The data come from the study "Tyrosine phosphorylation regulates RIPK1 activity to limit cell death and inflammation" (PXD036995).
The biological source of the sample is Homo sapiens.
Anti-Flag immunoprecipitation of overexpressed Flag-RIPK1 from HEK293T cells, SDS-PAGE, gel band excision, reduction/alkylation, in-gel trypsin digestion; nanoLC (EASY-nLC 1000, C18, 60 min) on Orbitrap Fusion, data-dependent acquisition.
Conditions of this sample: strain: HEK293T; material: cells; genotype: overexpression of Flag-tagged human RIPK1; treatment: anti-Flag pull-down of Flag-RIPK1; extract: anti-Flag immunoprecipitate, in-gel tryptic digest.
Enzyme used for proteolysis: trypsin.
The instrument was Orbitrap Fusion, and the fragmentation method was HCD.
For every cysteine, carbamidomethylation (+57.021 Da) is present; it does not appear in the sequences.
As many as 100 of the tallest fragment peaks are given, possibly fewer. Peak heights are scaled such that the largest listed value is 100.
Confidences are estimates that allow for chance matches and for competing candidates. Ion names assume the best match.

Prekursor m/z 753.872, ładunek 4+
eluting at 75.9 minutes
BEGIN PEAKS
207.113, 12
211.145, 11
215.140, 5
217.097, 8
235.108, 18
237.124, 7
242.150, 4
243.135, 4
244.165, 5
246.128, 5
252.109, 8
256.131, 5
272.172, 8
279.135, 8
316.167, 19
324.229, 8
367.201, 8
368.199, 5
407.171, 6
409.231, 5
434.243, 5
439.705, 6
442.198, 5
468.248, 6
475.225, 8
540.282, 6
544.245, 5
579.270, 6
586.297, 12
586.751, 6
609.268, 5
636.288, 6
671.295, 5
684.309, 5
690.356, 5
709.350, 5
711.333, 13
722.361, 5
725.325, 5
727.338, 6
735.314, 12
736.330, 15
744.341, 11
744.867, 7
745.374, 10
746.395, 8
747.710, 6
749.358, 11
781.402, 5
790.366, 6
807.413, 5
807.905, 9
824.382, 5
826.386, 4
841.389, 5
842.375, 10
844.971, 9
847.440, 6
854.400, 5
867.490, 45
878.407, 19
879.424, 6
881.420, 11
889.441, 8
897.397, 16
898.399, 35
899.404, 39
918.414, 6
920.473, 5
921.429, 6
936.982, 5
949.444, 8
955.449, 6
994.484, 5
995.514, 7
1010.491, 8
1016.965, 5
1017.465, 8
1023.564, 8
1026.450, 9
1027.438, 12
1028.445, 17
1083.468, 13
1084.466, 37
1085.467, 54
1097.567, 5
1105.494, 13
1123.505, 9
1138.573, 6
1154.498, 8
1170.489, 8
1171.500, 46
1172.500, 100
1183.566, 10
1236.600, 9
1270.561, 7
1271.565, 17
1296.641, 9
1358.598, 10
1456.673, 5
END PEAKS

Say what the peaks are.
mz,ion
272.172,y2
409.231,y3
434.243,y7^2
439.705,b7^2
475.225,b8^2
586.297,b5
690.356,y13-CH4SO^2
722.361,y13^2
749.358,b6
807.413,y15^2
867.490,y7
878.407,b7
936.982,y17-NH3^2
949.444,b8
1023.564,y9
1105.494,b10-H2O
1123.505,b10
1236.600,b11
1456.673,b13

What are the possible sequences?
RNDSIYEASSLYGISAM[+15.9949]DGVPFTLHPR (secure)
Likely co-fragmented peptide: FSVSGEGEGDATYGK, charge 2, m/z 752.34; its peaks: b2 235.108, y3 367.201, y4 468.248, y7 711.333, y9 897.397, y11 1083.468, y12 1170.489